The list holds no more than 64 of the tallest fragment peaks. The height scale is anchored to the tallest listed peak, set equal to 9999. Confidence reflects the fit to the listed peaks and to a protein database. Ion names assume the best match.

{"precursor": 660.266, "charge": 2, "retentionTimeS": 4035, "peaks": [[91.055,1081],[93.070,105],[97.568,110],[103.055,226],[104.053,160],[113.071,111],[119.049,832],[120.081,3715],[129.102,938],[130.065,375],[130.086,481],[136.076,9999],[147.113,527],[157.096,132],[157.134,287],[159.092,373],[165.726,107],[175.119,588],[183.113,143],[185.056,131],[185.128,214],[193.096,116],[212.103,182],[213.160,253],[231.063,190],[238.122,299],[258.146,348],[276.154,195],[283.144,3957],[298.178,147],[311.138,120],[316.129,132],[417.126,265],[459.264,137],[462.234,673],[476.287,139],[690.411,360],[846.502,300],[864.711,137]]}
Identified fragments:
104.05	imm. M
120.08	imm. F
129.10	y1-18
130.09	y1-17
136.08	imm. Y
147.11	y1
159.09	imm. W
231.06	DD internal
258.15	y2-18
276.15	y2
283.14	a2
311.14	b2
316.13	WE internal
417.13	DDDA internal
462.23	y3
Possible sequences:
#1 YFDDDAMWEK - 90%
Modified residues: none
Chemical formula: C60H78N12O20S
Protein: Threonine--tRNA ligase (thrS, A0A0B6AR13)
Position in protein: 437-446
Measured neutral mass: 1318.517 Da

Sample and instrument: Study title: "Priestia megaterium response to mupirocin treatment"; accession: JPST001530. Biological source: Priestia megaterium NBRC 15308 = ATCC 14581. Recorded for this sample: strain: NBRC 15308 (ATCC 14581). The proteins were cleaved with trypsin. Spectra from Q Exactive.